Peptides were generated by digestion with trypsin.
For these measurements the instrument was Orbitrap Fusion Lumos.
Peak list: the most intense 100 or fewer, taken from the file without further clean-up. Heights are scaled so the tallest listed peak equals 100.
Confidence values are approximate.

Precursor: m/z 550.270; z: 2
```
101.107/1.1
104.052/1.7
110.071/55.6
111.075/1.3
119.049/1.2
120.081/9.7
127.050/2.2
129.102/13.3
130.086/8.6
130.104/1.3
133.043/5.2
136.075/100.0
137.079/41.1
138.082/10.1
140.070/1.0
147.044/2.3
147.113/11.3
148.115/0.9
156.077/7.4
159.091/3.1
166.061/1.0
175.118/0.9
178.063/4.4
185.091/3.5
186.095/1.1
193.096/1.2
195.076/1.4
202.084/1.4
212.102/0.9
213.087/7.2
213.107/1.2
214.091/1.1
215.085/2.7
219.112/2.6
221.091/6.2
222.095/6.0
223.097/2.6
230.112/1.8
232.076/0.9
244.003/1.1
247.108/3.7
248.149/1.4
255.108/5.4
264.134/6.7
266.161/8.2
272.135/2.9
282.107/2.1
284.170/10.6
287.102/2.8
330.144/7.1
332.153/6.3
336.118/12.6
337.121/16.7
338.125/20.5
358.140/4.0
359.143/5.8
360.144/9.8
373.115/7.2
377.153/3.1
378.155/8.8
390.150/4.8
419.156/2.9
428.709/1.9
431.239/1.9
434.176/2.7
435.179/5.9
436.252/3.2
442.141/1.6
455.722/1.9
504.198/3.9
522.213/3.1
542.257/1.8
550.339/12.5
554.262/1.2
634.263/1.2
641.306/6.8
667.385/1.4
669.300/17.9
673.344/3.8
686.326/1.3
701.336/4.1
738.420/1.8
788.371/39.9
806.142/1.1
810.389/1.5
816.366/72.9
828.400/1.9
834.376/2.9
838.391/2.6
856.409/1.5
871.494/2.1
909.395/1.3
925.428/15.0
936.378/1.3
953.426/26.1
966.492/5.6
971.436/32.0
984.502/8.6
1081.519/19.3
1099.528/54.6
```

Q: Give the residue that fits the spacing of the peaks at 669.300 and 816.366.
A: The step is 147.066; phenylalanine (F) has residue mass 147.068 and matches it.

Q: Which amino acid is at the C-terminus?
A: K = lysine.

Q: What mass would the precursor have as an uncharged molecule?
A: (m/z − 1.00728) × 2 = 1098.525 Da.

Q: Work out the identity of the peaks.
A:
  147.113 y1
  284.170 y2
  431.239 y3
  828.400 y6
  984.502 y7
  272.135 b2
  669.300 b5
  816.366 b6
  953.426 b7
  129.102 y1-H2O
  130.086 y1-NH3
  266.161 y2-H2O
  810.389 y6-H2O
  966.492 y7-H2O
  255.108 b2-NH3
  641.306 a5
  788.371 a6
  925.428 a7
  1099.528 parent
  101.107 immonium K
  110.071 immonium H
  120.081 immonium F
  136.075 immonium Y
  111.075 immonium H isotope
  130.104 y1-H2O isotope
  148.115 y1 isotope

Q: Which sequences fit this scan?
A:
1. DRYSFFHK, 95%